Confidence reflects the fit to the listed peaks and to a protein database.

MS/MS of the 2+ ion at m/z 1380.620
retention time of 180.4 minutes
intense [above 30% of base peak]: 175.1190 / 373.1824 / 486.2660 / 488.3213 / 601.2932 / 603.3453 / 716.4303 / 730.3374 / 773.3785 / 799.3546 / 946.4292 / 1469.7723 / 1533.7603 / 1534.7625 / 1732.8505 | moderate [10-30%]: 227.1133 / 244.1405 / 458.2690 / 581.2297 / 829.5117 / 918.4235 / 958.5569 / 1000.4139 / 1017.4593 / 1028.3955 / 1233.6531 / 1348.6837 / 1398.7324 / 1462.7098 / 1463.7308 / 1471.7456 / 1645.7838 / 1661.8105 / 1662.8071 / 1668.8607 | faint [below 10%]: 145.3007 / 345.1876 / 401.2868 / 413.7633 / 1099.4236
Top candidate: SRELDEC[+47.9847]FAQANDQM[+15.9949]EILDSLIR 0.90
Calculated mass: 2759.2378 Da
Share of listed intensity explained: 66%
Protein: Desmoplakin (DSP, P15924)
Taxon: Homo sapiens
Precursor neutral mass: 2759.225 Da
Peak assignments: 175.1190 y1, 227.1133 b2-NH3, 244.1405 b2, 345.1876 a3, 373.1824 b3, 401.2868 y3, 458.2690 a4, 486.2660 b4, 488.3213 y4, 601.2932 b5, 603.3453 y5, 716.4303 y6, 730.3374 b6, 829.5117 y7, 958.5569 y8, 1028.3955 b8, 1099.4236 b9, 1233.6531 y10, 1348.6837 y11, 1462.7098 y12, 1533.7603 y13, 1534.7625 y13 isotope, 1661.8105 y14, 1662.8071 y14 isotope, 1668.8607 y15-CH4SO, 1732.8505 y15

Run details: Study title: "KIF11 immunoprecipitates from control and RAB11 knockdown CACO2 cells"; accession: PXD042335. The origin of the sample is Homo sapiens. The study maps proteins associated with the motor protein KIF11 in intestinal epithelial Caco2 cells with or without RAB11 knockdown. KIF11 was immunoprecipitated from control and RAB11 knockdown cells, and no-antibody immunoprecipitations served as background controls. Recorded for this sample: strain: Caco2; material: cell lysate immunoprecipitate; genotype: RAB11 knockdown; treatment: anti-KIF11 immunoprecipitation. Peptides were generated by digestion with trypsin. Fragmentation was carried out by HCD, with Q Exactive HF as the instrument.